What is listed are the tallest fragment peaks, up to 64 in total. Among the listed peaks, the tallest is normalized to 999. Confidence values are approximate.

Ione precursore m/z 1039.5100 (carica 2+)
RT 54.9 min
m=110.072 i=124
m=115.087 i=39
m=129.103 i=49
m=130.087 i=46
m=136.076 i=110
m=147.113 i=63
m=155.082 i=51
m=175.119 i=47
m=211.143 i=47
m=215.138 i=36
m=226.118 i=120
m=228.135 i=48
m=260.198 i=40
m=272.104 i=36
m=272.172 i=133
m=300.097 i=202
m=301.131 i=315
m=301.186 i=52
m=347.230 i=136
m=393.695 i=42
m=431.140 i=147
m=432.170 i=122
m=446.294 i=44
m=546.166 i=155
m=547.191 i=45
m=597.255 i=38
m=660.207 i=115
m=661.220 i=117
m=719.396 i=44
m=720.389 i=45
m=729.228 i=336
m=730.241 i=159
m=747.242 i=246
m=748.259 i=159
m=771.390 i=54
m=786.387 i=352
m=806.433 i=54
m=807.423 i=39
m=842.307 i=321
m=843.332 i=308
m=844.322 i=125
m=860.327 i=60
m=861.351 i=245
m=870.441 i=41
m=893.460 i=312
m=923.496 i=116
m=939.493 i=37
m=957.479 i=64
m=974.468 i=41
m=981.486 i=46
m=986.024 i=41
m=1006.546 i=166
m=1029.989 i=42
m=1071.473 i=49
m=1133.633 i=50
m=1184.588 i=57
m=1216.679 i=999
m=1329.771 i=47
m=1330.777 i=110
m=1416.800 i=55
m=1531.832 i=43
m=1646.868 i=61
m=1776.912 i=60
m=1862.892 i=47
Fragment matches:
mz,ion
147.113,y1 +K
260.198,y2 +L
347.230,y3 +S
446.294,y4 +V
719.396,y7 +GSE
806.433,y8 +S
893.460,y9 +S
1006.546,y10 +I
1216.679,y12 +PI
1329.771,y13 +L
1416.800,y14 +S
1776.912,y17 +MDN
957.479,y18++ +H
301.131,b2 +YH
432.170,b3 +M
547.191,b4 +D
748.259,b6 +NS
861.351,b7 +L
1184.588,b10 +PII
129.103,y1-H2O
130.087,y1-NH3
843.332,b7-H2O
844.322,b7-NH3
211.143,int(LP)
110.072,imm H
136.076,imm Y
1330.777,y13 isotope
Match: YHMDNSLPIISSGSEVSLK as its M+1 isotope (confidence 75%) / YHMDN(deam)SLPIISSGSEVSLK (confidence 15%)
Species: Homo sapiens

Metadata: The biological source of the sample is Homo sapiens. Enzyme used for proteolysis: trypsin. These are HCD spectra.